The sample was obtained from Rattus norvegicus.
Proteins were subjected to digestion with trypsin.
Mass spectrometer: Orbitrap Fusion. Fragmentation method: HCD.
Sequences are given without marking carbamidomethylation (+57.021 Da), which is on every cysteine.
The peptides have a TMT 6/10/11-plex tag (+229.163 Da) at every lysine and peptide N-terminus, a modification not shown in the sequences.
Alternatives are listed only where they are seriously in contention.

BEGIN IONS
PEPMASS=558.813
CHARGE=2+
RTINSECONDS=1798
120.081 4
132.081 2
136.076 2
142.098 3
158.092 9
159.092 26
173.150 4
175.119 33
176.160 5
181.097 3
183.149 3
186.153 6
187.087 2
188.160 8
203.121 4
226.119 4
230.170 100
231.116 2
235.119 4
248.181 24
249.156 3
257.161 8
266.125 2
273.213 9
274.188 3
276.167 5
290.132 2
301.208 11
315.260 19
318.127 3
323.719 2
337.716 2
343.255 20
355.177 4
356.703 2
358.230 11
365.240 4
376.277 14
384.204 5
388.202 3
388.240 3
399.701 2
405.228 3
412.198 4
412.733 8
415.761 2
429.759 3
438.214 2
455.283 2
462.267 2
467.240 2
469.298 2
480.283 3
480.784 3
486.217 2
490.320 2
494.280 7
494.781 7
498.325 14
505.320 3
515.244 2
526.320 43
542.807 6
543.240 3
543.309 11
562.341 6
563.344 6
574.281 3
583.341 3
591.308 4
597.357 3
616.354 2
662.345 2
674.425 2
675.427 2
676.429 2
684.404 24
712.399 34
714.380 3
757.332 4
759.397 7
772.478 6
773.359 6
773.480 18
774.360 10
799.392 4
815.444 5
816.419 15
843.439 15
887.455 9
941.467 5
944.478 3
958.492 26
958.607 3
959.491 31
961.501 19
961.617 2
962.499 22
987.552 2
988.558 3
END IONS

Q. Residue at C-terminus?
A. Arginine, symbol R.

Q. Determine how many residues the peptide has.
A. 8 amino acid residues.

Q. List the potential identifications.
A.
- AGPAWMVR (prob. 99%)

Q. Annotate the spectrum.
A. 230.170 -> tag ion, 526.320 -> b4, 712.399 -> b5, 175.119 -> y1, 159.092 -> immonium W, 684.404 -> a5, 843.439 -> b6, 816.419 -> y7, 498.325 -> a4, 358.230 -> b2, 301.208 -> b1, 158.092 -> y1-NH3, 273.213 -> a1, 257.161 -> y2-NH3, 759.397 -> y6, 815.444 -> a6, 226.119 -> internal GPA, 799.392 -> y7-NH3, 355.177 -> internal PAW, 412.198 -> internal GPAW, 591.308 -> y4, 274.188 -> y2, 388.202 -> y3-NH3, 574.281 -> y4-NH3, 405.228 -> y3, 455.283 -> b3, 486.217 -> internal PAWM, 662.345 -> y5

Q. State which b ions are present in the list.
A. b1, b2, b3, b4, b5 and b6.

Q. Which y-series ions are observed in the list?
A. y1, y2, y3, y4, y5, y6 and y7.

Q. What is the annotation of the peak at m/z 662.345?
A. The peak at m/z 662.345 belongs to y5, i.e. the last 5 residues (AWMVR), charge 1+.

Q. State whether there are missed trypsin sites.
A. Count: 0.